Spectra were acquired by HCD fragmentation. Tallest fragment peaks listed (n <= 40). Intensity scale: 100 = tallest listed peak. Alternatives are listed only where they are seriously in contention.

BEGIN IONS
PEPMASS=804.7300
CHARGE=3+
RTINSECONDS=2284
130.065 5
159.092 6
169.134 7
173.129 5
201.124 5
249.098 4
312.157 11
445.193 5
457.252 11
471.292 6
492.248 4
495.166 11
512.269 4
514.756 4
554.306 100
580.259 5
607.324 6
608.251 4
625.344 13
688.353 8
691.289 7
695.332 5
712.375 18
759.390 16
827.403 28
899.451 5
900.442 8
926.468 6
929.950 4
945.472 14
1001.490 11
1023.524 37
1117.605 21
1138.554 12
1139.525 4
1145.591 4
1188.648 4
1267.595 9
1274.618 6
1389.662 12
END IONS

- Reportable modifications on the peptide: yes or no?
  No modifications to list.

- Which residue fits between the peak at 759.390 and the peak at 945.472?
  The match is tryptophan (W): gap 186.082, residue mass 186.079.

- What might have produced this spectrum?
  HLHSNVAWTVEDPVDSAPPGQR, very strong

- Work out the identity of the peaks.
  W immonium = 159.092, int(TV-CO) = 173.129, int(TV) = 201.124, int(DPV) = 312.157, int(TVED) = 445.193, y4 = 457.252, y10^2+ = 512.269, b9-H2O^2+ = 514.756, y5 = 554.306, y6 = 625.344, b6 = 688.353, b12^2+ = 695.332, y7 = 712.375, b7 = 759.390, y8 = 827.403, y9 = 926.468, b17^2+ = 929.950, b8 = 945.472, y10 = 1023.524, y11 = 1138.554, b10 = 1145.591, y12 = 1267.595, b12 = 1389.662